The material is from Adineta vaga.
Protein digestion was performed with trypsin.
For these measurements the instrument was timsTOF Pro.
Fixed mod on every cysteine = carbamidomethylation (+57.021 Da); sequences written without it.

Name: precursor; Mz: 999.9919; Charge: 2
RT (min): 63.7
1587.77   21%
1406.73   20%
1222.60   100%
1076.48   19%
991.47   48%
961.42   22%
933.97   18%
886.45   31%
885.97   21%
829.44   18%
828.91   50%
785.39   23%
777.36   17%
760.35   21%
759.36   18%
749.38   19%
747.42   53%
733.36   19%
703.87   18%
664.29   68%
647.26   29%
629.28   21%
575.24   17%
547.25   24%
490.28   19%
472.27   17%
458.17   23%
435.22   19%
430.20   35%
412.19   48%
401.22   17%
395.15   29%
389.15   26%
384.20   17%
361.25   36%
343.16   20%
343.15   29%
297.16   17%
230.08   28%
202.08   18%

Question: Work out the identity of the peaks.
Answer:
- a2+, 202.08
- b2+, 230.08
- b3+, 343.16
- y3+, 361.25
- int(LDC), 389.15
- b4-H2O+, 412.19
- b4+, 430.20
- int(LSYA), 435.22
- y4-H2O+, 472.27
- y4+, 490.28
- b5-H2O+, 575.24
- b6-NH3+, 647.26
- b6+, 664.29
- y12++, 703.87
- y6+, 747.42
- a7+, 749.38
- b7-H2O+, 759.36
- b7-NH3+, 760.35
- b7+, 777.36
- y13++, 785.39
- y14++, 828.91
- y16-NH3++, 933.97
- parent-NH3++, 991.47
- y10+, 1222.60
- y12+, 1406.73

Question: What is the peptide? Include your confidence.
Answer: DNLSYALDCISEKETIK, probability 99%

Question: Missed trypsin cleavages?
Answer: 1, after K13.

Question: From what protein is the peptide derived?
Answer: Enoyl reductase (ER) domain-containing protein (EDS130_LOCUS13721, A0A814F4N4, Adineta ricciae), residues 477 to 493; number of other genes with the same peptide: 1.